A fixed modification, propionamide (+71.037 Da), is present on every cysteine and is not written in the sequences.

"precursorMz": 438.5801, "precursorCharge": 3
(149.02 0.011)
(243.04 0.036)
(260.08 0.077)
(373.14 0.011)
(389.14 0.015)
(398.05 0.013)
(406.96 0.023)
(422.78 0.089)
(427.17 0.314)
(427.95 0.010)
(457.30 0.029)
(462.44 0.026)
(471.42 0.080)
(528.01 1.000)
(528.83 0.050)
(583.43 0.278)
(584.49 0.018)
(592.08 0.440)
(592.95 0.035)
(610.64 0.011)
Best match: MQLEQVKPAAAK, probability 99%
Calculated mass: 1312.7173 Da
Intensity explained: 67%
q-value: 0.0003
Residues whose order the peaks leave open: Q5-K7, P8-K12
Peak identities:
457.30  y5
406.96  y8^2
471.42  y9^2
528.01  y10^2
592.08  y11^2
260.08  b2
462.44  y9-18^2
243.04  b2-17

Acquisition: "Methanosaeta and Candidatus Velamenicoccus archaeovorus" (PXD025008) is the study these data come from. Metaproteomics of a methanogenic limonene-degrading enrichment culture containing Methanosaeta and the Omnitrophica (OP3) epibiont Candidatus Velamenicoccus archaeovorus, to study its predatory metabolism. Two replicate cultures were split by differential centrifugation into three cell fractions (10kS cells, 100S aggregates, 100S cells), each separated by SDS-PAGE into 10 gel slices. Experimental condition: run type: fraction series; organism: Methanosaeta and Candidatus Velamenicoccus archaeovorus (enrichment culture); material: cells; medium: methanogenic medium with limonene as carbon source; extract: 10 000 S pellet (10kS cells); fraction: gel slice 10. The digestion used trypsin. These are CID spectra acquired on LTQ Orbitrap Velos. Fragment masses are of low resolution, good to about 0.5 m/z.